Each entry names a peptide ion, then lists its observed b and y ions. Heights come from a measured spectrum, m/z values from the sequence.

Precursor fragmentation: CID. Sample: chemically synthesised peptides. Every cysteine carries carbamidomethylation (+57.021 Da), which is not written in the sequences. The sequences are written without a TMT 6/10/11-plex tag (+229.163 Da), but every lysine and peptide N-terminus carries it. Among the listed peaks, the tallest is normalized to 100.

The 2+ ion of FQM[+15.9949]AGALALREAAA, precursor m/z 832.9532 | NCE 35
717.392 33 b11++
752.911 33 b12++
788.429 100 b13++
814.478 67 y8

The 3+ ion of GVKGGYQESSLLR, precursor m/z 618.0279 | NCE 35
175.119 3 y1
287.192 6 b1
288.203 3 y2
372.263 12 b3++
386.260 9 b2
400.773 9 b4++
401.287 6 y3
429.284 19 b5++
488.319 6 y4
498.261 3 y8++
510.816 38 b6++
574.845 44 b7++
575.351 84 y5
639.366 84 b8++
682.882 25 b9++
704.394 16 y6
726.398 100 b10++
733.912 25 y11++
783.446 100 y12++
832.452 12 y7
839.482 69 b12++
995.516 3 y8
1052.537 3 y9
1109.559 9 y10

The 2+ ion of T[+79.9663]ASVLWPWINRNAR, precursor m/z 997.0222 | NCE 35
360.199 2 y3
411.184 6 b1
482.221 3 b2
513.783 2 y8++
516.300 3 y4
569.253 3 b3
606.823 3 y9++
630.343 5 y5
663.365 4 y10++
668.322 5 b4
712.899 7 y11++
743.427 6 y6
756.415 11 y12++
781.406 25 b5
791.934 100 y13++
817.426 4 b11++
874.448 5 b12++
909.966 9 b13++
929.506 7 y7
967.485 49 b6
1026.559 47 y8
1064.538 1 b7
1212.638 21 y9
1250.617 2 b8
1325.723 13 y10
1363.701 3 b9
1424.791 7 y11
1477.744 2 b10
1511.823 5 y12
1582.860 7 y13
1747.888 2 b12
1818.925 3 b13

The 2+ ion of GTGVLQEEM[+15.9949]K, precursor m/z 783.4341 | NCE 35
287.192 9 b1
376.276 43 y1
388.239 15 b2
445.261 22 b3
523.311 51 y2
544.329 66 b4
561.307 2 y7++
652.354 34 y3
657.413 70 b5
785.472 3 b6
909.455 45 y5
914.514 100 b7
1022.539 54 y6
1043.557 86 b8
1121.607 7 y7
1178.629 21 y8
1190.592 15 b9
1279.677 18 y9

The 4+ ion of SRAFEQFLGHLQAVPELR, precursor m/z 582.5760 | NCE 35
175.119 2 y1
257.653 3 y4++
288.203 45 y2
410.729 5 b5++
417.246 1 y3
463.277 4 y8++
468.252 65 b10+++
474.759 3 b6++
505.947 30 b11+++
514.298 53 y4
531.806 2 y9++
544.340 1 b3
548.293 49 b7++
572.312 59 b13+++
604.835 41 b8++
613.367 17 y5
616.859 1 y11++
633.346 64 b9++
637.686 2 b15+++
671.034 4 y17+++
680.700 46 b16+++
684.404 45 y6
690.393 2 y12++
691.409 1 b4
701.875 100 b10++
718.395 2 b17+++
754.423 2 y13++
758.417 27 b11++
812.462 28 y7
822.446 5 b12++
857.965 8 b13++
907.499 15 b14++
925.547 5 y8
1265.684 3 b9

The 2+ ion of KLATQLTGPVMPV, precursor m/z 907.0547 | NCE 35
346.180 1 y3
542.301 1 y5
599.322 2 y6
607.897 9 b7++
636.408 12 b8++
684.934 2 b9++
700.512 1 b2
734.469 100 b10++
771.549 1 b3
799.989 73 b11++
848.515 3 b12++
872.597 1 b4
1000.656 2 b5
1113.740 5 b6
1214.787 7 b7
1271.809 6 b8
1467.930 3 b10
1598.970 4 b11

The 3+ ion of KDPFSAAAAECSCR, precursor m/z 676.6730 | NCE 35
294.218 3 b1++
351.731 100 b2++
400.258 1 b3++
422.182 1 y3
473.792 10 b4++
517.308 5 b5++
552.826 9 b6++
582.212 7 y4
587.428 2 b1
588.345 14 b7++
623.863 15 b8++
659.382 10 b9++
663.782 3 y12++
702.455 4 b2
711.255 5 y5
723.903 10 b10++
782.292 7 y6
803.919 3 b11++
847.435 2 b12++
853.329 8 y7
924.366 6 y8
927.450 4 b13++
995.403 4 y9
1082.435 4 y10
1326.557 46 y12

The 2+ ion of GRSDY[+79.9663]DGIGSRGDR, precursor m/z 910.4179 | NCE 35
347.167 2 y3
443.293 8 b2
530.325 3 b3
645.352 58 b4
647.322 2 y6
689.275 1 y12++
760.406 1 y7
765.849 12 b12++
767.326 1 y13++
817.427 60 y8
823.362 36 b13++
888.381 13 b5
1003.408 100 b6
1060.430 5 b7
1173.514 2 b8
1175.484 32 y10
1230.535 1 b9
1290.511 2 y11
1377.543 3 y12
1473.668 2 b11
1530.690 5 b12
1645.717 57 b13

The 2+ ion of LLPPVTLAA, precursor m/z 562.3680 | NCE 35
375.224 33 y4
456.338 33 b2
553.391 100 b3
668.398 33 y7
749.512 100 b5
850.560 67 b6

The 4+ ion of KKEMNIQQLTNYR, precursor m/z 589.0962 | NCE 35
175.119 2 y1
294.218 2 b1++
315.567 2 b2+++
338.182 3 y2
358.581 8 b3+++
402.261 5 b4+++
440.276 48 b5+++
452.225 9 y3
472.847 5 b2++
477.970 37 b6+++
518.283 2 y8++
520.656 100 b7+++
537.368 5 b3++
553.273 33 y4
563.343 79 b8+++
575.304 9 y9++
601.037 12 b9+++
602.888 4 b4++
634.720 3 b10+++
640.824 2 y10++
659.910 35 b5++
666.357 26 y5
672.734 7 b11+++
705.346 2 y11++
716.452 24 b6++
727.089 20 b12+++
780.481 22 b7++
794.416 30 y6
844.510 13 b8++
883.975 2 y12++
901.052 2 b9++
922.474 9 y7
951.576 1 b10++
1008.598 2 b11++
1035.558 2 y8

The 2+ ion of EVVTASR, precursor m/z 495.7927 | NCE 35
175.119 59 y1
262.151 7 y2
267.156 2 y5++
316.690 18 y6++
333.188 8 y3
359.213 72 b1
434.236 18 y4
458.281 66 b2
533.304 47 y5
557.350 72 b3
632.373 100 y6
658.397 61 b4
729.434 81 b5
816.466 75 b6

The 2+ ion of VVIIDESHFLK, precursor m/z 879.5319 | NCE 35
329.239 27 b1
376.276 36 y1
428.307 46 b2
489.360 34 y2
495.285 1 y6++
541.391 56 b3
552.798 5 y7++
561.821 6 b8++
609.340 1 y8++
635.356 6 b9++
636.428 42 y3
654.475 39 b4
665.882 4 y9++
691.898 4 b10++
715.416 7 y10++
769.502 100 b5
773.487 29 y4
860.519 49 y5
898.545 29 b6
985.577 26 b7
989.562 89 y6
1104.589 83 y7
1122.636 25 b8
1217.673 71 y8
1269.704 30 b9
1330.757 59 y9
1382.788 39 b10
1429.825 53 y10